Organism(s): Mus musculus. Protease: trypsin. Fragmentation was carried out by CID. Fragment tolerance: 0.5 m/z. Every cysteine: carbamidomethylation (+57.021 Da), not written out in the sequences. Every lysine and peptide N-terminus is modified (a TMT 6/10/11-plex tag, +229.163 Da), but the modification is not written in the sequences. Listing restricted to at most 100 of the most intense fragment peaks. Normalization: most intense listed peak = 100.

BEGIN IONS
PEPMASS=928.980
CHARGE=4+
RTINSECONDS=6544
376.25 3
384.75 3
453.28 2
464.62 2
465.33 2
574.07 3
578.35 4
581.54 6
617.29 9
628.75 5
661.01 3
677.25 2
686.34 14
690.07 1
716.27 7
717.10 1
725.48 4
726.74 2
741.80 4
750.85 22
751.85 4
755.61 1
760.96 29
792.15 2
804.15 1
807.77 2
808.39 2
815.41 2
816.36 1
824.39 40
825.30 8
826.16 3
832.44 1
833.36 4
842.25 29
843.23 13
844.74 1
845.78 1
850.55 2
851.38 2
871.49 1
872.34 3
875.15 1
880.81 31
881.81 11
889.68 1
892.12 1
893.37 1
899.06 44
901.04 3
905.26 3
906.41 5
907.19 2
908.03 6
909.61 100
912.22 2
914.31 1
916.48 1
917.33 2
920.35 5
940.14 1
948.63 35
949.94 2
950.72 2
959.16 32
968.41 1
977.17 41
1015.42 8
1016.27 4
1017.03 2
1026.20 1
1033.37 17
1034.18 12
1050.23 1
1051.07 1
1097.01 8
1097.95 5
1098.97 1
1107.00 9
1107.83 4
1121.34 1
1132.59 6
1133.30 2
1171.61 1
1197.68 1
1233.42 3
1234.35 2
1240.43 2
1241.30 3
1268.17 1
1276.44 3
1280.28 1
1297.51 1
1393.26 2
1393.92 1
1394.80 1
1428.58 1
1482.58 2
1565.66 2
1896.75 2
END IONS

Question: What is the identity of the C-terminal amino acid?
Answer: That is lysine (K).

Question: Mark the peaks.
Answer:
384.75: y5^2
578.35: y8^2
617.29: b10^2
686.34: y10^2
750.85: y11^2
760.96: b13^2
824.39: y12^2
842.25: b14^2
880.81: y13^2
899.06: b15^2
909.61: y14^2
948.63: b16^2
959.16: y15^2
977.17: b17^2
1033.37: b8 or b18^2
1097.01: y17^2
1107.00: b19^2
1132.59: y18^2
1276.44: y21^2
1393.26: b24^2

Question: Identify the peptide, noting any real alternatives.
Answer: SSAVM[Oxidation]ALQEASEAYLVGLFEDTNLCAIHAK
Est. probability: 99%

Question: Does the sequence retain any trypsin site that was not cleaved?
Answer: None.

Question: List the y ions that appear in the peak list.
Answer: y5, y8, y10, y11, y12, y13, y14, y15, y17, y18 and y21.